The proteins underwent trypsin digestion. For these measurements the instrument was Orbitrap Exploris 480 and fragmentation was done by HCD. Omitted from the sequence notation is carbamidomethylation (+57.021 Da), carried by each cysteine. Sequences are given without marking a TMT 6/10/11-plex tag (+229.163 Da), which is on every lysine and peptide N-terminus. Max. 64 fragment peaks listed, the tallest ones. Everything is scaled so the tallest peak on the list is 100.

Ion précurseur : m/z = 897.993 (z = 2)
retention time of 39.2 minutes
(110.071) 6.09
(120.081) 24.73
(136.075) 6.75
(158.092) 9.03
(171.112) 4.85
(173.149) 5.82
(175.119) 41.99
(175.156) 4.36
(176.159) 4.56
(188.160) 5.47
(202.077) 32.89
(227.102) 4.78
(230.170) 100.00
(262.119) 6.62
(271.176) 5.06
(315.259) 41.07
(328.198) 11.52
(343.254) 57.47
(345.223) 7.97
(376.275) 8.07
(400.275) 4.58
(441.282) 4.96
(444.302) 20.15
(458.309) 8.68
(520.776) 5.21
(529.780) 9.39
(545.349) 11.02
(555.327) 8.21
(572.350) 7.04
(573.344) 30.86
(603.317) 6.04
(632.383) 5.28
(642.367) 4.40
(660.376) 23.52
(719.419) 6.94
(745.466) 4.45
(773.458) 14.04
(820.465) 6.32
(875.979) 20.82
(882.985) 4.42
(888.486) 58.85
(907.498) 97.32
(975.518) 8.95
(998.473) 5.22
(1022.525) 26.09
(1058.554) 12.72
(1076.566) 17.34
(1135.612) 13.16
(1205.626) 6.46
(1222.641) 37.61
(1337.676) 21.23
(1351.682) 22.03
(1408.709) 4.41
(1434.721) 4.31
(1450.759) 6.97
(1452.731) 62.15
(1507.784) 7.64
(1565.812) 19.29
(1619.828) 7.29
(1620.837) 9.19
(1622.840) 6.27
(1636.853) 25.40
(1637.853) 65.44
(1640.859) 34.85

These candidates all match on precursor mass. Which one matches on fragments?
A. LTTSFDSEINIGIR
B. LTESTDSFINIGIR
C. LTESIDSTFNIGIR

C. Matches (b and y ions) = 14 for A, 16 for B and 23 for C.

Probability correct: 0.99
Peak identities:
mz,ion
230.17,intact tag
907.50,y8
1452.73,y13
888.49,b6
343.25,b1
175.12,y1
315.26,a1
1222.64,y11
573.34,b3
1022.53,y9
120.08,immonium F
660.38,b4
1351.68,y12
1337.68,b10
444.30,b2
1076.57,b8
773.46,b5
1135.61,y10
1058.55,b8-H2O
328.20,y3-NH3
545.35,a3
158.09,y1-NH3
975.52,b7
458.31,y4
345.22,y3
1507.78,b12
572.35,y5
1450.76,b11
719.42,y6
262.12,int(FN)
1205.63,b9-H2O
820.47,y7
603.32,y11-NH3++
632.38,a4
271.18,y2-NH3
441.28,y4-NH3
171.11,int(IG)
745.47,a5
642.37,b4-H2O
1434.72,y13-H2O